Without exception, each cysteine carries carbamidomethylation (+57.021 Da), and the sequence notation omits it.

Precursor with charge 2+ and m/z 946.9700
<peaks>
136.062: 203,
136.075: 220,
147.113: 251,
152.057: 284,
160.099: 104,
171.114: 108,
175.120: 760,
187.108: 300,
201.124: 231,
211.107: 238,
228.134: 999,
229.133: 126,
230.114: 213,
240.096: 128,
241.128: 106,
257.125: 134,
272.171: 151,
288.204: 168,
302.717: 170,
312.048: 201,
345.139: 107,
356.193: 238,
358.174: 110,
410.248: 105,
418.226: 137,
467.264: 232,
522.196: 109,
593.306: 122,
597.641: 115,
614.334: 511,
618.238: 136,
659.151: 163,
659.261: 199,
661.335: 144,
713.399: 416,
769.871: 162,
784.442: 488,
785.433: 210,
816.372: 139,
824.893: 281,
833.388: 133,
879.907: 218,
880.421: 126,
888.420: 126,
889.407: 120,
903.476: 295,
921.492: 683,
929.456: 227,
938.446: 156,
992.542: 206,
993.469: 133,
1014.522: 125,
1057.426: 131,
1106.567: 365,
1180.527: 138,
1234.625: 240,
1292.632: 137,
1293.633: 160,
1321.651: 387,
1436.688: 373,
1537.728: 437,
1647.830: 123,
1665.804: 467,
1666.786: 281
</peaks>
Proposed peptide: unassigned
Observed mass: 1891.925 Da

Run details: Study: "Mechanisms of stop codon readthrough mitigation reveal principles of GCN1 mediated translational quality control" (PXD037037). Species listed for the study: Caenorhabditis elegans and Homo sapiens. Proteins were proteolysed with trypsin. MS instrument: Q Exactive HF | fragmentation: HCD.